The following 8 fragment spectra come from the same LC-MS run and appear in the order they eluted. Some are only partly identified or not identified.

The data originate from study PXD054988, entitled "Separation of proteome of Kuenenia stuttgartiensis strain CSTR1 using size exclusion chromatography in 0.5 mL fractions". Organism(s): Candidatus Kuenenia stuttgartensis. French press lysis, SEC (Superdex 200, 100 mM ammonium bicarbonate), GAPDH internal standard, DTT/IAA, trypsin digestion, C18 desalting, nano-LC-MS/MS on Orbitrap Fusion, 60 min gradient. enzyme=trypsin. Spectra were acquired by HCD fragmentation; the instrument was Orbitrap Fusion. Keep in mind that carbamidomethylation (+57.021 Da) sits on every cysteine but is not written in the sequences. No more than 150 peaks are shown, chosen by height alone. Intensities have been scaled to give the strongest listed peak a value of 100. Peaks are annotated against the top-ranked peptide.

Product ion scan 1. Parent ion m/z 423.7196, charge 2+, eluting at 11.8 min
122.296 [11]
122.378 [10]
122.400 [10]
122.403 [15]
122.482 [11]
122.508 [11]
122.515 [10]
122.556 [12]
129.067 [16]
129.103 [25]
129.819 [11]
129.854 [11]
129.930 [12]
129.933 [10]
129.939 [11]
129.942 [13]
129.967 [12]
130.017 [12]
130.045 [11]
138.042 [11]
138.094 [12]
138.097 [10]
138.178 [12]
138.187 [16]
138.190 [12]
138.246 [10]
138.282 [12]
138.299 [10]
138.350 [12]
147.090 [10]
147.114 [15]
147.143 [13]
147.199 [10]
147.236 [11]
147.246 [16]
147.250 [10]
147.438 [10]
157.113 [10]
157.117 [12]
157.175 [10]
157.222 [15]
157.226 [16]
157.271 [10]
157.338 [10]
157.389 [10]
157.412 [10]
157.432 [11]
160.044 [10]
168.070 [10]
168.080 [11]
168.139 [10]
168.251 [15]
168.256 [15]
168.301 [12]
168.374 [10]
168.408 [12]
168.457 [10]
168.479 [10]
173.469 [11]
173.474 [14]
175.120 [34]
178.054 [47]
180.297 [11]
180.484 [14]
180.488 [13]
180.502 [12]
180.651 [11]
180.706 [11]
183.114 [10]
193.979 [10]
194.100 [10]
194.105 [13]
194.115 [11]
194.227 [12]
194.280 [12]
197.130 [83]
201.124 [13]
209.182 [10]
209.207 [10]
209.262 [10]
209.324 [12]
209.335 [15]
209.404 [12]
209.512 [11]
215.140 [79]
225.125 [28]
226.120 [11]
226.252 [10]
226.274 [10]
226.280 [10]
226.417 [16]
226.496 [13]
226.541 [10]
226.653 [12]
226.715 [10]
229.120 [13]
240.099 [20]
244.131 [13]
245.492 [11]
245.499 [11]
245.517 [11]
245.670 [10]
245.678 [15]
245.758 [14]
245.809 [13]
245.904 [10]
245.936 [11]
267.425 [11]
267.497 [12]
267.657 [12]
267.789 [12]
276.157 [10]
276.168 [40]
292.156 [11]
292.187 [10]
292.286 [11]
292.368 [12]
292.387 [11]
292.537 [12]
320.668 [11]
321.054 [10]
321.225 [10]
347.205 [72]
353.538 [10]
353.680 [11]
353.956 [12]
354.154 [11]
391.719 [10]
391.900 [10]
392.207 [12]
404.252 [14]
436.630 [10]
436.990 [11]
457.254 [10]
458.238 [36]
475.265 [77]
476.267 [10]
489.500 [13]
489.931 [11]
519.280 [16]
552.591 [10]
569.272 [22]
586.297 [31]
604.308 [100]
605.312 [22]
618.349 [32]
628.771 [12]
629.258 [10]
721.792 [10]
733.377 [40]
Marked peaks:
175.120,y1
276.168,y2
347.205,y3
475.265,y4
604.308,y5
457.254,y4-18
458.238,y4-17
586.297,y5-18
225.125,b2-18
215.140,a2
476.267,y4+i
605.312,y5+i
Best candidate: ELEQATR
Est. probability: 0.95
Elemental formula: C34H59N11O14

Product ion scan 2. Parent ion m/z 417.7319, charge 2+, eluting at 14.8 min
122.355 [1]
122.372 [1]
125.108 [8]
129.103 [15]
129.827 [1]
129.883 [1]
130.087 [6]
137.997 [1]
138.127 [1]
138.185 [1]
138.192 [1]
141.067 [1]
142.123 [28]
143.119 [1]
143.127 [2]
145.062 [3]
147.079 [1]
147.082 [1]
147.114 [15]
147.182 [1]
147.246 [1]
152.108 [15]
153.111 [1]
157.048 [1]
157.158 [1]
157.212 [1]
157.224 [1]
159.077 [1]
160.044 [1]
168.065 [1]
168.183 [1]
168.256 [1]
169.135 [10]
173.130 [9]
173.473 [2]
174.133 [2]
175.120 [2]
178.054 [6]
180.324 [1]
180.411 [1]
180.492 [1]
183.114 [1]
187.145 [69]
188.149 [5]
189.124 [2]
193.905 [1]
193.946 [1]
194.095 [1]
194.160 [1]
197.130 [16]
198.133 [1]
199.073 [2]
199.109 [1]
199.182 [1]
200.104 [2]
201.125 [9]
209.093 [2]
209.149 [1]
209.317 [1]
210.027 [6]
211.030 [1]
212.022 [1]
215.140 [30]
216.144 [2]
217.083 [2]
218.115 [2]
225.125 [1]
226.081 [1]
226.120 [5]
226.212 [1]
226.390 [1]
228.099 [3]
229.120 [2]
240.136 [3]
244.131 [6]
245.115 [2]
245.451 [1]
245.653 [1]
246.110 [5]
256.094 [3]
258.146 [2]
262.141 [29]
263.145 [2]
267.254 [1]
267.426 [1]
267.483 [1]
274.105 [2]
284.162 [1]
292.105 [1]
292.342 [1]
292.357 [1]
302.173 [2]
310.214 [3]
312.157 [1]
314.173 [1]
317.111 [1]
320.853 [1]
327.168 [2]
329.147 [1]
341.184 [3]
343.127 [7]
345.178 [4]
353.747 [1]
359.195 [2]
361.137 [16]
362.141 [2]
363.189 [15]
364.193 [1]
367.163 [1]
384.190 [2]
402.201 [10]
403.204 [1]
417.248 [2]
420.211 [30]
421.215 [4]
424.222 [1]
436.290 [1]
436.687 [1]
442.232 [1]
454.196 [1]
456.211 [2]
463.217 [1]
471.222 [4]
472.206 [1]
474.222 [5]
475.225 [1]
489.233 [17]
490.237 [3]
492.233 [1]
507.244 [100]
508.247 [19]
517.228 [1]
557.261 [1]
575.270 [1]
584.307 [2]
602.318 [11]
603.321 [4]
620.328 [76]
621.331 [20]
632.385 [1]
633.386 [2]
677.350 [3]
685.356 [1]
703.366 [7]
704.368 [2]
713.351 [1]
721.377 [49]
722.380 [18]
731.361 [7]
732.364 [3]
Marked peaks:
147.114,y1
262.141,y2
363.189,y3
420.211,y4
507.244,y5
620.328,y6
721.377,y7
215.140,b2
129.103,y1-18
130.087,y1-17
244.131,y2-18
245.115,y2-17
345.178,y3-18
402.201,y4-18
489.233,y5-18
602.318,y6-18
703.366,y7-18
197.130,b2-18
310.214,b3-18
187.145,a2
141.067,int GT-18
145.062,int SG
159.077,int GT
173.130,int IS-28
183.114,int IS-18
199.073,int TD-18
201.125,int IS
217.083,int TD
228.099,int SGT-18
240.136,int ISG-18
246.110,int SGT
256.094,int GTD-18
258.146,int ISG
274.105,int GTD
284.162,int TIS-18
302.173,int TIS
359.195,int TISG
361.137,int SGTD
174.133,int IS-28+i
188.149,a2+i
198.133,b2-18+i
216.144,b2+i
263.145,y2+i
362.141,int SGTD+i
364.193,y3+i
403.204,y4-18+i
421.215,y4+i
490.237,y5-18+i
508.247,y5+i
603.321,y6-18+i
621.331,y6+i
704.368,y7-18+i
722.380,y7+i
Best candidate: LTISGTDK
Est. probability: 0.99
Elemental formula: C35H63N9O14

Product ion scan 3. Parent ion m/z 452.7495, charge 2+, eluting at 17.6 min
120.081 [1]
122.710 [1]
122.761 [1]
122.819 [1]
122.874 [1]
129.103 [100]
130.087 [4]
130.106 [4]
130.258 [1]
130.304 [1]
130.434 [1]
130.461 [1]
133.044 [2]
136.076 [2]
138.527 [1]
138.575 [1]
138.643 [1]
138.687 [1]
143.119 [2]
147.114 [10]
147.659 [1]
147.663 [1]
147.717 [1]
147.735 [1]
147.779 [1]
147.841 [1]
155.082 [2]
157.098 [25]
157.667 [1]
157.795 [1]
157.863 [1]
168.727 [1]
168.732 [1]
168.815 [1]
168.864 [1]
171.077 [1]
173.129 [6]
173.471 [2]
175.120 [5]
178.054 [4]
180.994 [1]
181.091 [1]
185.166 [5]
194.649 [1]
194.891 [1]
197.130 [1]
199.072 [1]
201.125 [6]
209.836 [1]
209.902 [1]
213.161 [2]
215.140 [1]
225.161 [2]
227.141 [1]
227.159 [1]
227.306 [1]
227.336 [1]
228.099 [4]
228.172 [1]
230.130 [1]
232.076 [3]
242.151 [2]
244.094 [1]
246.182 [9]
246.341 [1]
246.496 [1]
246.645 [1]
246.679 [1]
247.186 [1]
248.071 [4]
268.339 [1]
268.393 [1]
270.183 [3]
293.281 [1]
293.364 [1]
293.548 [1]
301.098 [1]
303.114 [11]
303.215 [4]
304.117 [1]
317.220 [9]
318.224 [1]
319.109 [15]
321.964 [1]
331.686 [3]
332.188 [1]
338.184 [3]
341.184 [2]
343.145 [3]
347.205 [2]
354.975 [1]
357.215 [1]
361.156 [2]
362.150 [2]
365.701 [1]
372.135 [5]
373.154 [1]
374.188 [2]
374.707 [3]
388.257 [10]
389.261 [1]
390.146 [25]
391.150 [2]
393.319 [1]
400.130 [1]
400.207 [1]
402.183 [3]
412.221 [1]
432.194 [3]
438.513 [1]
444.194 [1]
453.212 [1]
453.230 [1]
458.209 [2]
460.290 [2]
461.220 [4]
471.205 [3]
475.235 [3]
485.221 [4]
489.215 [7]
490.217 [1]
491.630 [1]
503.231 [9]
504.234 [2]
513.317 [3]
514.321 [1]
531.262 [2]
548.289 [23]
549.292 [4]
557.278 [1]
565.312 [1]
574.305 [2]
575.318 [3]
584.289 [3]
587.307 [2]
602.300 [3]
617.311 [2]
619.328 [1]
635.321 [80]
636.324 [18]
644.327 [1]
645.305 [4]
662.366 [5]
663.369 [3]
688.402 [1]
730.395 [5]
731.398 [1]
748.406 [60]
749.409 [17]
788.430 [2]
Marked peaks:
147.114,y1
246.182,y2
317.220,y3
388.257,y4
548.289,y5
635.321,y6
748.406,y7
374.707,y7(2+)
157.098,b2
270.183,b3
357.215,b4
130.087,y1-17
228.172,y2-18
531.262,y5-17
617.311,y6-18
730.395,y7-18
365.701,y7-18(2+)
129.103,a2
173.129,int LS-28
185.166,int VL-28
201.125,int LS
213.161,int VL
232.076,int CA
242.151,int AAV
248.071,int SC
301.098,int SCA-18
303.114,int CAA
319.109,int SCA
343.145,int LSC-18
361.156,int LSC
390.146,int SCAA
402.183,int CAAV
432.194,int LSCA
133.044,imm(C(cam))
130.106,a2+i
304.117,int CAA+i
318.224,y3+i
389.261,y4+i
391.150,int SCAA+i
549.292,y5+i
636.324,y6+i
731.398,y7-18+i
749.409,y7+i
Best candidate: GVLSCAAVK
Est. probability: 0.99
Elemental formula: C38H69N11O12S
Likely interfering peptide: ESIDIATR [z=2] - y1 175.120, y3 347.205, y4 460.290, y5 575.318, y6 688.402

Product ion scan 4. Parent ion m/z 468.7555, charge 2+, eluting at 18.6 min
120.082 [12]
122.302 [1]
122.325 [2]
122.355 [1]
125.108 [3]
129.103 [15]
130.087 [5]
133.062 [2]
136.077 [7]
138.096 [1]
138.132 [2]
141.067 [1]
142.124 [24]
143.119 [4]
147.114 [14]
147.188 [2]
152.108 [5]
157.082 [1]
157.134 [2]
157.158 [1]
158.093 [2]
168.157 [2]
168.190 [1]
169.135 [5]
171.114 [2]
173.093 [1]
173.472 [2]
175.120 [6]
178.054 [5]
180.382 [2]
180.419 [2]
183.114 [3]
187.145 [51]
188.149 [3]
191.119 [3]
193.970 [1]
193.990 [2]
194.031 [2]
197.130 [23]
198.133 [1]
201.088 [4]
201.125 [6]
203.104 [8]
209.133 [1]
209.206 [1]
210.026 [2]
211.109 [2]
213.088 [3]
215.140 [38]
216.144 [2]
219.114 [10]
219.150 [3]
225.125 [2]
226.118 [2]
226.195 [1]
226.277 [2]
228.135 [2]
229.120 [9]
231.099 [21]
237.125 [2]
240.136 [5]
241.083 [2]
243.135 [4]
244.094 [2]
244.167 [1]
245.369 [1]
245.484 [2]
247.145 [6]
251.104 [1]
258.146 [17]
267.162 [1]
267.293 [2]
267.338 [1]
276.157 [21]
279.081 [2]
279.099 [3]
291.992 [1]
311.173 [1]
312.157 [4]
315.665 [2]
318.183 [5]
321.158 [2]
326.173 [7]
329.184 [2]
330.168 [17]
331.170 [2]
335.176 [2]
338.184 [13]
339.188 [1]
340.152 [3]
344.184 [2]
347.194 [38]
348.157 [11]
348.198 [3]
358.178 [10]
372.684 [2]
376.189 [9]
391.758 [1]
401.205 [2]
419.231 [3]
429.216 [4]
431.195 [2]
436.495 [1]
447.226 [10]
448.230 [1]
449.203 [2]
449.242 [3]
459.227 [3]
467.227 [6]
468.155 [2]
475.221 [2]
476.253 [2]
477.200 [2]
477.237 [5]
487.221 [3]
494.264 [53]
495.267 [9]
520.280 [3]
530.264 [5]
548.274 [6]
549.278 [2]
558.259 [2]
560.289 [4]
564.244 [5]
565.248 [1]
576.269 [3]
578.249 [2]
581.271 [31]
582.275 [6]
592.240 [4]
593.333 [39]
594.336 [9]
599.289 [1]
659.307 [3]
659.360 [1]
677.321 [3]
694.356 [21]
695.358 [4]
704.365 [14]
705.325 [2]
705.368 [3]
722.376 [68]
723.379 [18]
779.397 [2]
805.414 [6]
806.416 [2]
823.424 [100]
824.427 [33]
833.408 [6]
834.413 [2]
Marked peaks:
147.114,y1
276.157,y2
347.194,y3
494.264,y4
593.333,y5
722.376,y6
823.424,y7
215.140,b2
344.184,b3
129.103,y1-18
130.087,y1-17
258.146,y2-18
329.184,y3-18
330.168,y3-17
476.253,y4-18
477.237,y4-17
704.365,y6-18
805.414,y7-18
197.130,b2-18
326.173,b3-18
187.145,a2
173.093,int AE-28
191.119,int FA-28
201.088,int AE
201.125,int EV-28
203.104,int TE-28
211.109,int EV-18
213.088,int TE-18
219.114,int FA
219.150,int VF-28
229.120,int EV
231.099,int TE
247.145,int VF
318.183,int VFA
348.157,int FAE
358.178,int EVF-18
376.189,int EVF
447.226,int EVFA
120.082,imm(F)
188.149,a2+i
198.133,b2-18+i
216.144,b2+i
331.170,y3-17+i
348.198,y3+i
448.230,int EVFA+i
495.267,y4+i
594.336,y5+i
705.368,y6-18+i
723.379,y6+i
806.416,y7-18+i
824.427,y7+i
Best candidate: ITEVFAEK
Est. probability: 0.99
Elemental formula: C43H69N9O14

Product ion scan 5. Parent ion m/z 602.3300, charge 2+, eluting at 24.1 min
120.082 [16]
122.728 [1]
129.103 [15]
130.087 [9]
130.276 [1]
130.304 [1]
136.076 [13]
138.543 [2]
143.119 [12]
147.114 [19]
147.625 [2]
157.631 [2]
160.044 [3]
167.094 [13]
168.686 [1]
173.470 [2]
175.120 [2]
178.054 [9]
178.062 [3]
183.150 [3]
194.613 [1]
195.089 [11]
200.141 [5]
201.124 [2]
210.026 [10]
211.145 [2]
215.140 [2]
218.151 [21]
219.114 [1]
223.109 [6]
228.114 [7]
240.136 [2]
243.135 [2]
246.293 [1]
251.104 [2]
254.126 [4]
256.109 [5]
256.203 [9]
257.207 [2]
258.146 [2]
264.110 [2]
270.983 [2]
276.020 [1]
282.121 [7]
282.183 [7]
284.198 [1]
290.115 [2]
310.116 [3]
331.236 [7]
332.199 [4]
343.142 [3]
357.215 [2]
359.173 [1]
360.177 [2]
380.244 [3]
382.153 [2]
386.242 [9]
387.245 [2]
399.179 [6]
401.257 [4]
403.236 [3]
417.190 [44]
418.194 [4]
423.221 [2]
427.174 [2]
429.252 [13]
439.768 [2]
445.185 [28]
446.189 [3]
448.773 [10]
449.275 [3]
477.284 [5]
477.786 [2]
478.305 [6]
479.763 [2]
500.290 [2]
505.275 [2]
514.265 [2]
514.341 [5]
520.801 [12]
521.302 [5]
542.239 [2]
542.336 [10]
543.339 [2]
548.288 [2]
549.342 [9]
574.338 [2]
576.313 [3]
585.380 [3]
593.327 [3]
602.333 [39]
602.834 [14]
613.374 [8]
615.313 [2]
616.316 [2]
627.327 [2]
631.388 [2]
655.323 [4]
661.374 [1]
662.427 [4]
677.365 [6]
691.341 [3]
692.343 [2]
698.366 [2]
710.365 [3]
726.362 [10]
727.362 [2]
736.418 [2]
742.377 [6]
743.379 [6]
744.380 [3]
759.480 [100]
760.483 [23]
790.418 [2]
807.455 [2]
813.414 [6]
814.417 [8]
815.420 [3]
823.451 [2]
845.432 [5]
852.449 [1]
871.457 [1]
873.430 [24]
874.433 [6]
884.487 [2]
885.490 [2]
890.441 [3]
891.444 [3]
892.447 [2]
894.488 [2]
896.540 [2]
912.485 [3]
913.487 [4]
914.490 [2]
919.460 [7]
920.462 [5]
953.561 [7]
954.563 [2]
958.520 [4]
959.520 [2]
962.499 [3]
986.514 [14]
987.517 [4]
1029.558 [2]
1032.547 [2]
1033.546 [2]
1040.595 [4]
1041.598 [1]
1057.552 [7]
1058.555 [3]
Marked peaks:
147.114,y1
218.151,y2
331.236,y3
478.305,y4
549.342,y5
662.427,y6
759.480,y7
380.244,y7(2+)
896.540,y8
448.773,y8(2+)
953.561,y9
477.284,y9(2+)
1040.595,y10
520.801,y10(2+)
251.104,b2
445.185,b4
542.239,b5
655.323,b6
726.362,b7
873.430,b8
986.514,b9
1057.552,b10
129.103,y1-18
130.087,y1-17
200.141,y2-18
201.124,y2-17
290.115,b3-18
427.174,b4-18
223.109,a2
417.190,a4
627.327,a6
698.366,a7
845.432,a8
958.520,a9
1029.558,a10
593.327,p-18(2+)
602.333,p(2+)
167.094,int GH-28
183.150,int PI-28
195.089,int GH
211.145,int PI
219.114,int AF
264.110,int SGH-18
282.121,int SGH
282.183,int PIA
332.199,int IAF
403.236,int AFLA
429.252,int PIAF
542.336,int PIAFL
613.374,int PIAFLA
120.082,imm(F)
136.076,imm(Y)
418.194,a4+i
446.189,b4+i
449.275,y8(2+)+i
477.786,y9(2+)+i
521.302,y10(2+)+i
543.339,int PIAFL+i
602.834,p(2+)+i
727.362,b7+i
760.483,y7+i
874.433,b8+i
954.563,y9+i
959.520,a9+i
987.517,b9+i
1041.598,y10+i
1058.555,b10+i
Best candidate: YSGHPIAFLAK
Est. probability: 0.99
Elemental formula: C58H86N14O14

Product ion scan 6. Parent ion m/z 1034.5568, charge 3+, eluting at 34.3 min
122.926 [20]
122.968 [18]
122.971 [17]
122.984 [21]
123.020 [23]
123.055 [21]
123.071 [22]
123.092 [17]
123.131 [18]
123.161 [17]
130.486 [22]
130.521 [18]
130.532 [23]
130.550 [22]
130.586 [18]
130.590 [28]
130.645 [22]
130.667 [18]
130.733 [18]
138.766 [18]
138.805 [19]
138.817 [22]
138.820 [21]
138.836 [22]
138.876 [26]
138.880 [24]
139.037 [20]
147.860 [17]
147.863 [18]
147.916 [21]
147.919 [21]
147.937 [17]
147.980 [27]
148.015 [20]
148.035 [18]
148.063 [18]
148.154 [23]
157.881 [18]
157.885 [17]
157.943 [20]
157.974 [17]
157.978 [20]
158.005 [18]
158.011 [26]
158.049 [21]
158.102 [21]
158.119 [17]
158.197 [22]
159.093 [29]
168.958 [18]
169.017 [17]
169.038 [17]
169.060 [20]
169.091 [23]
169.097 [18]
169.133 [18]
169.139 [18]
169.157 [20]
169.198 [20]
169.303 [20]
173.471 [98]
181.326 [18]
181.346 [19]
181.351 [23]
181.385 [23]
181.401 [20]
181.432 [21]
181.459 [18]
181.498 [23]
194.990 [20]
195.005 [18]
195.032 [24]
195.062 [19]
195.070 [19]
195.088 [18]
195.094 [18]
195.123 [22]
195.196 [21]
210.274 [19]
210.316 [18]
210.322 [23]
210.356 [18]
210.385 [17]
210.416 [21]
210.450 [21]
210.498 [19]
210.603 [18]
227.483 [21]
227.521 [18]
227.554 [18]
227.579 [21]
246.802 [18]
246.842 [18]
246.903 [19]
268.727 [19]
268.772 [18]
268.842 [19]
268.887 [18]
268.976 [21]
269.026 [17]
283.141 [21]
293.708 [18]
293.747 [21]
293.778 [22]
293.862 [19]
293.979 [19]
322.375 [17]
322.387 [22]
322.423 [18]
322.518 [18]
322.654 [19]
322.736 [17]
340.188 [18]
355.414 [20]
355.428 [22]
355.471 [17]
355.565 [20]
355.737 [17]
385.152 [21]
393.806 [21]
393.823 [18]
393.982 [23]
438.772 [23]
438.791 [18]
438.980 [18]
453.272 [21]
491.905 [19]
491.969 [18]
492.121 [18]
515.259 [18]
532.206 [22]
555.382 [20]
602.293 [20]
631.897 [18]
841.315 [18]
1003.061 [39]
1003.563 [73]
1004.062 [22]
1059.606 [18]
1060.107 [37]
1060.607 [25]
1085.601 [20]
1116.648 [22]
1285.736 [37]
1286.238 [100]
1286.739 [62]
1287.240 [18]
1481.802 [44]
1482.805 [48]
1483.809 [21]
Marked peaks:
515.259,y4
602.293,y5
1085.601,y10
1481.802,y14
1003.061,y19(2+)
1059.606,y20(2+)
1285.736,y24(2+)
532.206,b4
385.152,b3-18
159.093,imm(W)
1003.563,y19(2+)+i
1004.062,y19(2+)+2i
1060.107,y20(2+)+i
1060.607,y20(2+)+2i
1286.238,y24(2+)+i
1286.739,y24(2+)+2i
1287.240,y24(2+)+3i
1482.805,y14+i
1483.809,y14+2i
Best candidate: WSEEPELLLPNALKPAEVSGIILSPENR
Est. probability: 0.90
Elemental formula: C140H225N35O44

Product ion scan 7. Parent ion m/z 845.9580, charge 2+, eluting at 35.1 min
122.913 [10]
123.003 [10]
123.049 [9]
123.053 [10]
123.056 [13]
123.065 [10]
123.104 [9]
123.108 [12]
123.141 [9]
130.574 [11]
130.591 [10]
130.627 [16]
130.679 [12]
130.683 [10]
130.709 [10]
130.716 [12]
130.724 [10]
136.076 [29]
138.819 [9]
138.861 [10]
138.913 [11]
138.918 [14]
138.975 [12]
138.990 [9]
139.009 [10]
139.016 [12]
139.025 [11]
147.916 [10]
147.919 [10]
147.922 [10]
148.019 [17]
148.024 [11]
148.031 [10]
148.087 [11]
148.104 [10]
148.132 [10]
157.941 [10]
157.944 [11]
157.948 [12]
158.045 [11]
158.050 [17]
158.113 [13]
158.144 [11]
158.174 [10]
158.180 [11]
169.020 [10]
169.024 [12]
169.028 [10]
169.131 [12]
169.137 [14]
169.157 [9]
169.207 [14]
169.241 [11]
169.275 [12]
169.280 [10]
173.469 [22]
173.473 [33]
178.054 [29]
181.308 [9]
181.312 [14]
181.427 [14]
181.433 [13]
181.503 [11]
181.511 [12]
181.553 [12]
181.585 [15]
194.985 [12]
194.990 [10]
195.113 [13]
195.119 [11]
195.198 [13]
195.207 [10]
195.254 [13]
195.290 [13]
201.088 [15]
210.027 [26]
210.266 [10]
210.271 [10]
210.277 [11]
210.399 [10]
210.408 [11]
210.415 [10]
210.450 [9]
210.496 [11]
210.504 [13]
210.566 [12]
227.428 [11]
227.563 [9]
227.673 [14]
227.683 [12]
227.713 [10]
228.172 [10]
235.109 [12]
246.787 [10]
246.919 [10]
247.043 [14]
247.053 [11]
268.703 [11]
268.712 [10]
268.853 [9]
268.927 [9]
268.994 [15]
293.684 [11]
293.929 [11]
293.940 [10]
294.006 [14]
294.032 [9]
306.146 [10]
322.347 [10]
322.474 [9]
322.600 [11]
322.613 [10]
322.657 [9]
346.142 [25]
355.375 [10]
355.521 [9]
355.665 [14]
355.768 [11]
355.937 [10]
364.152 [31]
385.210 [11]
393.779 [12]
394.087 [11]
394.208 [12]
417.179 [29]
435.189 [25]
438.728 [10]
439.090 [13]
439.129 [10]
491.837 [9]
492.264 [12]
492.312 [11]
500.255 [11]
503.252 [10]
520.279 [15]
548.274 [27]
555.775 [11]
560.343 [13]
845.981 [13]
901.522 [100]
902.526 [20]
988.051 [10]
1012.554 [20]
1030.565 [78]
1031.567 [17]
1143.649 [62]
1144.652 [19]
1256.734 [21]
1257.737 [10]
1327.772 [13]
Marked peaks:
560.343,y6
901.522,y9
1030.565,y10
1143.649,y11
1256.734,y12
1327.772,y13
201.088,b2
364.152,b3
435.189,b4
548.274,b5
1012.554,y10-18
346.142,b3-18
417.179,b4-18
520.279,a5
306.146,int AYA
500.255,int PLMSA
136.076,imm(Y)
902.526,y9+i
1031.567,y10+i
1144.652,y11+i
1257.737,y12+i
Best candidate: EAYALIEPLMSAIAAK
Est. probability: 0.90
Elemental formula: C77H127N17O23S

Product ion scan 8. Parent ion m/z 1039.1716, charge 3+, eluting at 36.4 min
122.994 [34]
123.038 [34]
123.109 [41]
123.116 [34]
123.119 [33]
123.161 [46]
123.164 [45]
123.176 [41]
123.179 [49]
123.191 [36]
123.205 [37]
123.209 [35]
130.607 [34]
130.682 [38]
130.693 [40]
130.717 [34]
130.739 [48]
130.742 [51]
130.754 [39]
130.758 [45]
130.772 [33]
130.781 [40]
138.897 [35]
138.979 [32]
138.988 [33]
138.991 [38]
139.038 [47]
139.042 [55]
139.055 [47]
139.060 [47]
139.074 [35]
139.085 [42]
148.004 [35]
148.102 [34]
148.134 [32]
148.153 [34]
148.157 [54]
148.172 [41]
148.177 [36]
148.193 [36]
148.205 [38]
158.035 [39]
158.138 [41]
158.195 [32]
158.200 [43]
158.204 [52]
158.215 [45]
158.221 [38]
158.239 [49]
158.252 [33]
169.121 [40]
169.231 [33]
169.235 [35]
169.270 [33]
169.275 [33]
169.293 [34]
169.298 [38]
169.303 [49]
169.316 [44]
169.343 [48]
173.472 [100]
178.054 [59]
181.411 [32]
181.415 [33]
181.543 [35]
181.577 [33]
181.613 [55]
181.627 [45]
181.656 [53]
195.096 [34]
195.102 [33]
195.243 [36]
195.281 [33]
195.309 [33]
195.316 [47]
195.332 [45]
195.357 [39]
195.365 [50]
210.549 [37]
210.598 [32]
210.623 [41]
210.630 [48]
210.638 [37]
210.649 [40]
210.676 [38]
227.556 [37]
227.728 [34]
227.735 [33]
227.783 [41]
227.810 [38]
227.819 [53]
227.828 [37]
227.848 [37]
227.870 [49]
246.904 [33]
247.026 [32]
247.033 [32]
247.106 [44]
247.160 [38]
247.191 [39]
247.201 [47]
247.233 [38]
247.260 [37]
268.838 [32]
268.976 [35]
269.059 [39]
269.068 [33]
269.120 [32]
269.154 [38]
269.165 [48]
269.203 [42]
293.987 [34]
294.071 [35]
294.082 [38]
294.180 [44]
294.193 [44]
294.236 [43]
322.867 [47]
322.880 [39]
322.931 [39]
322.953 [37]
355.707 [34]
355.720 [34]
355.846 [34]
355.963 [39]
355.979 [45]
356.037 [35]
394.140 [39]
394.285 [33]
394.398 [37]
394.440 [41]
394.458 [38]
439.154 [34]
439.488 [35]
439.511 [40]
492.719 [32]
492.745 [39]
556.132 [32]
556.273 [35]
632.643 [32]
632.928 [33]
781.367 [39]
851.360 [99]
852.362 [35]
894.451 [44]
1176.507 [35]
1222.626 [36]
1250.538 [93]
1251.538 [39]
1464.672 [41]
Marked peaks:
851.360,y8
1250.538,y12
1464.672,y14
781.367,b7
894.451,b8
1222.626,b12
852.362,y8+i
1251.538,y12+i
Best candidate: THWDGLAIGSAISGTALTIGENVGGMDEQSK
Est. probability: 0.60